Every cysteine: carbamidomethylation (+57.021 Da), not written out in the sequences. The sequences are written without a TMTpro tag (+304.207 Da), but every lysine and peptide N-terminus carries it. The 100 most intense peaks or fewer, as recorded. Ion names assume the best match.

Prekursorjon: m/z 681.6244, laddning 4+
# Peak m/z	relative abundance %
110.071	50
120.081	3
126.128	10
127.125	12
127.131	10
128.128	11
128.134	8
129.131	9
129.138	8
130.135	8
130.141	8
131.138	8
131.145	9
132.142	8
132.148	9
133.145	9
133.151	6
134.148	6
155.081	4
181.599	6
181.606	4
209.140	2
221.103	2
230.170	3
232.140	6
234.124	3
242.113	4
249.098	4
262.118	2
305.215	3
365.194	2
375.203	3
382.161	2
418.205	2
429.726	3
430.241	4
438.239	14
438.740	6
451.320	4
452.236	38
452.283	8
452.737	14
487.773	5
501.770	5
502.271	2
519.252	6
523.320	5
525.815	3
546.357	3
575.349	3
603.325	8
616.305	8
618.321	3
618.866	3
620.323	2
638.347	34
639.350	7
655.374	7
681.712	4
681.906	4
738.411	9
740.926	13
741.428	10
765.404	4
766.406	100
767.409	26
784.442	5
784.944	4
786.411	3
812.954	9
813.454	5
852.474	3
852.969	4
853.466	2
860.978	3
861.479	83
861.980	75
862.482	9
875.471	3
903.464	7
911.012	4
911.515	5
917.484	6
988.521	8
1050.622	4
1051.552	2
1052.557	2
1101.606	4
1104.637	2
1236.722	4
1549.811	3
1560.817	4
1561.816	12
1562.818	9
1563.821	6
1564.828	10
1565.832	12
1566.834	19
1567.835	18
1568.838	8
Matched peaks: imm(H) at 110.071, imm(F) at 120.081, reporter at 126.128, reporter at 127.125, reporter at 127.131, reporter at 128.128, reporter at 128.134, reporter at 129.131, reporter at 129.138, reporter at 130.135, reporter at 130.141, reporter at 131.138, reporter at 131.145, reporter at 132.142, reporter at 132.148, reporter at 133.145, reporter at 133.151, reporter at 134.148, int(PG) at 155.081, y2 at 232.140, int(PGS) at 242.113, cleaved tag at 305.215, int(QHV) at 365.194, y4 at 418.205, b5++ at 452.236, b1 at 452.283, b5++ 13C at 452.737, b6++ at 501.770, b6++ 13C at 502.271, y5 at 519.252, b2 at 523.320, y7++ at 525.815, y8++ at 575.349, y6 at 618.321, y9++ at 618.866, b3 at 638.347, b3 13C at 639.350, a4 at 738.411, y11++ at 740.926, y11++ 13C at 741.428, b4 at 766.406, b4 13C at 767.409, y12++ at 784.442, y12++ 13C at 784.944, y13++ at 812.954, y13++ 13C at 813.454, y14-H2O++ at 852.474, y14-NH3++ at 852.969, y14-NH3++ 13C at 853.466, y14++ at 861.479, y14++ 13C at 861.980, y14++ 13C2 at 862.482, a5 at 875.471, b5 at 903.464, y15++ at 911.012, y15++ 13C at 911.515, y7 at 1050.622, y9 at 1236.722
Top candidate: FADQHVPGSPFSVKVTGEGR 0.99
PTMs: only the fixed ones | Protein: Filamin-A (Flna, Q8BTM8) | Protein positions: 2120-2139 | Precursor neutral mass: 2722.468 Da | Order not fixed by the main ion series: P10-F11, G17-E18, G19-R20

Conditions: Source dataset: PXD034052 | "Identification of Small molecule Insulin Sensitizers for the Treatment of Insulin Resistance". In terms of species, the sample is from Mus musculus. The study develops a luminescence-based high-throughput assay for GLUT4 translocation and identifies a small-molecule insulin sensitizer that acts through Unc119 proteins, independently of PPAR. Proteomics samples were TMTpro 16-plex labelled, pooled and fractionated, so each run holds a mix of conditions. Experimental condition: multiplex: pooled TMTpro-16plex channels of mixed experimental conditions. Digested with trypsin. Instrument used: Orbitrap Eclipse. Fragmentation used: HCD.